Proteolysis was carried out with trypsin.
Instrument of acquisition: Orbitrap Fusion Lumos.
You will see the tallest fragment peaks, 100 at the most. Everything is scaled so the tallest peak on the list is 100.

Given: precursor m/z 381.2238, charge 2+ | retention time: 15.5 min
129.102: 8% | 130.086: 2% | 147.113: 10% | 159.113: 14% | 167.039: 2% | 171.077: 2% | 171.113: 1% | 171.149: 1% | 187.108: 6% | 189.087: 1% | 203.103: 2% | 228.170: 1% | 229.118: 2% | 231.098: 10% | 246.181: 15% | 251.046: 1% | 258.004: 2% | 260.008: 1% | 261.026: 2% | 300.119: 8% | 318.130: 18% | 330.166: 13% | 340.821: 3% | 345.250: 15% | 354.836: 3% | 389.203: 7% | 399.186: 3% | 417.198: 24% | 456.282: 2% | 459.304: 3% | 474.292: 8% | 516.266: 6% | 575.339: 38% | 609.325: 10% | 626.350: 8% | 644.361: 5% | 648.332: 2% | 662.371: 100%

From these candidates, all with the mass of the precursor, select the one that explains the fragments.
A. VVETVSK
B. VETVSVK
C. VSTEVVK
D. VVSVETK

Answer: C
b and y ions matched to peaks: 2 for A, 6 for B, 9 for C and 2 for D.

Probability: 99%
Fragment matches: 129.102 = y1-H2O+, 130.086 = y1-NH3+, 147.113 = y1+, 159.113 = a2+, 171.077 = internal-ST-H2O, 187.108 = b2+, 189.087 = internal-ST, 203.103 = internal-TE-CO, 228.170 = y2-H2O+, 229.118 = internal-EV, 231.098 = internal-TE, 246.181 = y2+, 300.119 = internal-STE-H2O, 318.130 = internal-STE, 330.166 = internal-TEV, 345.250 = y3+, 389.203 = a4+, 399.186 = b4-H2O+, 417.198 = b4+, 456.282 = y4-H2O+, 474.292 = y4+, 516.266 = b5+, 575.339 = y5+, 644.361 = y6-H2O+, 662.371 = y6+